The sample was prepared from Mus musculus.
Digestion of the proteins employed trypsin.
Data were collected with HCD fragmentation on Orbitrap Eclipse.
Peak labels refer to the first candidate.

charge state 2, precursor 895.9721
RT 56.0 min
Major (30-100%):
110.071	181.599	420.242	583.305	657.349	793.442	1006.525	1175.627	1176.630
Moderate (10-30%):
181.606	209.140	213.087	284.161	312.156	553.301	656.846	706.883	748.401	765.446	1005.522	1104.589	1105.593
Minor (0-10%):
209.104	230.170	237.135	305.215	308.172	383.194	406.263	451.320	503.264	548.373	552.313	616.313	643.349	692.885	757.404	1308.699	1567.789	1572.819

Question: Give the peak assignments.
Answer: {"616.313": "y5", "420.242": "b1 +[TMTpro]-D", "583.305": "b2 +Y", "793.442": "b4 +PL", "1005.522": "b6 +PD", "1104.589": "b7 +V", "1175.627": "b8 +A", "656.846": "b9++ +H", "552.313": "y5-CH4SO", "765.446": "a4", "209.104": "int(AH)", "209.140": "int(HV-CO)", "213.087": "int(PD)", "237.135": "int(HV)", "308.172": "int(VAH)", "312.156": "int(PDV)", "383.194": "int(PDVA)", "110.071": "Imm-H", "305.215": "tag ion", "1105.593": "b7 13C"}

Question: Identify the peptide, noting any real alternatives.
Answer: [TMTpro]-DYPLPDVAHVTM[Oxidation]L, secure

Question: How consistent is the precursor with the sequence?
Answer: With a calculated m/z of 895.9695, the error comes to +2.9 ppm.

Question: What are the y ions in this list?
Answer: y5.